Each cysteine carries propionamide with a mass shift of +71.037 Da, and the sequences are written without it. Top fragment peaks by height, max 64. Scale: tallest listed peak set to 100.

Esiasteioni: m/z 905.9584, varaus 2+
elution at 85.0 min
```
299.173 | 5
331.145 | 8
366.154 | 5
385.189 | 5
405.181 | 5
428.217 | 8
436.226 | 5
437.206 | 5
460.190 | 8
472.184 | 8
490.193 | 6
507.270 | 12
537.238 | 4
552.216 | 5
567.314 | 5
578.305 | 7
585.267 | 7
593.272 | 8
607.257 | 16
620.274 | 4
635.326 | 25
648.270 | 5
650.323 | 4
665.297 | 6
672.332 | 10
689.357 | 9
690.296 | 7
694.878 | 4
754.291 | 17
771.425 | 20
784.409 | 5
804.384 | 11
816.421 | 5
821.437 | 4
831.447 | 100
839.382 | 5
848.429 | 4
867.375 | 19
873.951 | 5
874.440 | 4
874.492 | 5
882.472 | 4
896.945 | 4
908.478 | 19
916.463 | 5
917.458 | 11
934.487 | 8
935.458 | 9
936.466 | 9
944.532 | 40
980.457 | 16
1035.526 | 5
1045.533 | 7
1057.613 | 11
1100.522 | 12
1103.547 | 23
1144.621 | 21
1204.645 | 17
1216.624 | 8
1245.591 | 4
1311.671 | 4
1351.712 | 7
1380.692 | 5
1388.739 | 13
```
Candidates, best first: {"AMQEFM(ox)ILPVGAANFR": 0.99}
Modified residues: oxidation on M6
Chemical formula: C81H127N21O22S2
Theoretical neutral mass: 1809.8906 Da
Mass error: +6.4 ppm
Explained intensity: 53%
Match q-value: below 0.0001
Source protein: Alpha-enolase (ENO1, P06733)
Location: 164-179
Measured neutral mass: 1809.902 Da
Ions assigned:
internal VGAA 299.17
b(3) 331.15
internal QEF 405.18
y(3) 436.23
b(4) 460.19
y(4) 507.27
internal EFM(ox)I 537.24
internal QEFM(ox) 552.22
y(5) 578.31
b(5) 607.26
y(6) 635.33
b(6)-CH4SO 690.30
b(6) 754.29
y(8) 831.45
a(7) 839.38
b(7) 867.38
prec-CH4SO++ 873.95
prec-H2O++ 896.95
b(8)-CH4SO 916.46
y(9) 944.53
b(8) 980.46
y(10) 1057.61
y(11) 1204.65
b(13)-CH4SO 1311.67
y(12) 1351.71

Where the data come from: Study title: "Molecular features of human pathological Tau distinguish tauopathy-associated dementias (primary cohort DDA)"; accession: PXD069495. Species sampled: Homo sapiens. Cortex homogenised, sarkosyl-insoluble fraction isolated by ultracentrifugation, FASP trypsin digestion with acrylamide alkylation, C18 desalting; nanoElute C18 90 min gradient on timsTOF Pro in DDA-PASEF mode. The sample: material: cerebral cortex; clinical group: Alzheimer disease; extract: sarkosyl-insoluble fraction. Cleavage enzyme: trypsin. Data were collected on timsTOF Pro.